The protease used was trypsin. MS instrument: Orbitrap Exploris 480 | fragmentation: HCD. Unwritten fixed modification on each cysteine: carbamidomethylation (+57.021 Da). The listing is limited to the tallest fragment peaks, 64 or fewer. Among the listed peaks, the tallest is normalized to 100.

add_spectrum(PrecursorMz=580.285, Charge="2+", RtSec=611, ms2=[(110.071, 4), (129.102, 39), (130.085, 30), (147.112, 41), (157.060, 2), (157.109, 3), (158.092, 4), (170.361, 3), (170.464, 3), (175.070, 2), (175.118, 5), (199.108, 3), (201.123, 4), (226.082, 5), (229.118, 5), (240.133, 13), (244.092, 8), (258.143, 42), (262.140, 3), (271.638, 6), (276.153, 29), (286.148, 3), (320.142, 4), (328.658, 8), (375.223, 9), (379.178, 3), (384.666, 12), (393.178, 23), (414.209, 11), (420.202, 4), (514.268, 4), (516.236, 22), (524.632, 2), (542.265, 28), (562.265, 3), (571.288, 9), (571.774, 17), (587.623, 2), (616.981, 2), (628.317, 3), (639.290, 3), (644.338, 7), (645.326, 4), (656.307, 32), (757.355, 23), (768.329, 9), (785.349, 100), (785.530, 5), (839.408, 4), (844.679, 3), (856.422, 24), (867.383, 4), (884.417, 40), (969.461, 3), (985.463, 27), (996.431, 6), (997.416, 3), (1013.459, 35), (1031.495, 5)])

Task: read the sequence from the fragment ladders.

The precursor has m/z 580.285 and charge 2+, which gives a neutral mass of 1158.555 Da.

y-ion ladder, read starting at the C-terminus, from H2O plus a proton (19.018):
y1 147.112: +128.094 = K
y2 276.153: +129.041 = E
y3 375.223: +99.070 = V
Beyond the last y ion, up to the whole peptide (MH+): 784.34 = a gap (residues unknown)

b ions read from the N-terminal end; the starting point is a proton (1.007):
b2 286.148: +285.141 = a gap, perhaps E + R, or V + W
b? 414.209: +128.061 = a gap, perhaps Q, or A + G
b? 542.265: +128.056 = Q
b? 656.307: +114.042 = N
b? 785.349: +129.042 = E
b? 884.417: +99.068 = V
b? 1013.459: +129.042 = E
Between the last b ion and the whole peptide (MH+ - H2O): 128.09 = K

So far the sequence reads (285.141 Da)(128.061 Da)QNEVEK, with masses in place of the unread parts.

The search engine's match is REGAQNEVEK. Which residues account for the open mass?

285.141 = RE (calculated 285.144)
128.061 = GA (calculated 128.059)
Total: 1158.563 Da calculated, 1158.555 Da from the precursor.

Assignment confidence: near certain
Matched peaks:
mz,ion
785.349,b7
258.143,y2-H2O
147.112,y1
884.417,b8
129.102,y1-H2O
1013.459,b9
656.307,b6
130.085,y1-NH3
276.153,y2
542.265,b5
985.463,a9
856.422,a8
393.178,b7 2+
757.355,a7
571.774,precursor-NH3 2+
384.666,b7-NH3 2+
414.209,b4
768.329,b7-NH3
375.223,y3
244.092,internal NE
328.658,b6 2+
271.638,b5 2+
996.431,b9-NH3
229.118,internal EV
226.082,internal NE-H2O
514.268,a5
320.142,b6-NH3 2+
201.123,internal EV-CO
867.383,b8-NH3
286.148,b2